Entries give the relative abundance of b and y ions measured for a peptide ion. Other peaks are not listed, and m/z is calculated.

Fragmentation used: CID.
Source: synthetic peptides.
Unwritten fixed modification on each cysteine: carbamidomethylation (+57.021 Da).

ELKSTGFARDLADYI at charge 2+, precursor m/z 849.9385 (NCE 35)
295.165;0.04 (y2)
371.229;0.01 (b3)
410.192;0.02 (y3)
417.721;0.01 (b8²⁺)
458.261;0.02 (b4)
481.229;0.01 (y4)
495.772;0.01 (b9²⁺)
542.277;0.01 (y9²⁺)
553.285;0.04 (b10²⁺)
559.309;0.02 (b5)
570.788;0.03 (y10²⁺)
594.313;0.04 (y5)
609.828;0.02 (b11²⁺)
616.330;0.01 (b6)
621.312;0.01 (y11²⁺)
645.346;0.07 (b12²⁺)
664.828;0.03 (y12²⁺)
702.859;1.00 (b13²⁺)
709.340;0.02 (y6)
728.875;0.36 (y13²⁺)
763.398;0.04 (b7)
784.391;0.68 (b14²⁺)
785.417;0.79 (y14²⁺)
834.436;0.03 (b8)
865.441;0.06 (y7)
936.479;0.07 (y8)
990.537;0.06 (b9)
1083.547;0.06 (y9)
1105.564;0.11 (b10)
1140.568;0.15 (y10)
1218.648;0.08 (b11)
1241.616;0.10 (y11)
1289.685;0.07 (b12)
1328.648;0.27 (y12)
1404.712;0.05 (b13)
1456.743;0.02 (y13)

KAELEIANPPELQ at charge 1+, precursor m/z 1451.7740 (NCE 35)
486.256;0.02 (y4)
571.309;0.03 (b5)
583.309;0.88 (y5)
684.393;0.11 (b6)
697.352;0.08 (y6)
755.430;0.26 (b7)
768.389;0.03 (y7)
869.473;0.82 (b8)
881.473;0.04 (y8)
966.525;0.20 (b9)
1063.578;0.03 (b10)
1123.599;0.02 (y10)
1192.621;0.23 (b11)
1252.642;0.01 (y11)
1305.705;1.00 (b12)
1323.679;0.05 (y12)

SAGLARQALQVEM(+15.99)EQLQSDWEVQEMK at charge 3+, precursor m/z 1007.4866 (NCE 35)
382.186;0.05 (y6²⁺)
400.219;0.05 (b5)
407.196;0.10 (y3)
434.754;0.02 (b9²⁺)
532.740;0.08 (y8²⁺)
535.254;0.28 (y4)
548.317;0.07 (b11²⁺)
556.320;0.05 (b6)
576.255;0.02 (y9²⁺)
612.838;0.05 (b12²⁺)
634.323;0.34 (y5)
640.285;0.06 (y10²⁺)
684.379;0.10 (b7)
686.356;0.05 (b13²⁺)
696.827;0.07 (y11²⁺)
755.416;0.10 (b8)
760.856;0.08 (y12²⁺)
763.365;0.22 (y6)
814.907;0.44 (b15²⁺)
825.377;0.07 (y13²⁺)
868.500;0.23 (b9)
871.449;0.72 (b16²⁺)
898.895;0.20 (y14²⁺)
935.478;0.66 (b17²⁺)
949.445;0.26 (y7)
963.416;0.34 (y15²⁺)
978.994;0.57 (b18²⁺)
996.559;0.36 (b10)
1012.951;0.02 (y16²⁺)
1036.507;0.30 (b19²⁺)
1064.472;0.32 (y8)
1076.980;0.12 (y17²⁺)
1095.627;0.34 (b11)
1129.547;0.23 (b20²⁺)
1133.522;0.10 (y18²⁺)
1151.504;0.53 (y9)
1169.041;0.11 (y19²⁺)
1194.068;0.47 (b21²⁺)
1224.670;0.15 (b12)
1233.070;0.01 (y20²⁺)
1243.603;1.00 (b22²⁺)
1279.562;0.47 (y10)
1307.632;0.50 (b23²⁺)
1311.120;0.05 (y21²⁺)
1346.639;0.12 (y22²⁺)
1372.153;0.44 (b24²⁺)
1392.646;0.26 (y11)
1403.181;0.06 (y23²⁺)
1431.692;0.06 (y24²⁺)
1437.673;0.56 (b25²⁺)
1467.210;0.06 (y25²⁺)
1500.748;0.10 (b14)
1520.705;0.05 (y12)
1628.806;0.05 (b15)
1649.748;0.02 (y13)
1796.783;0.02 (y14)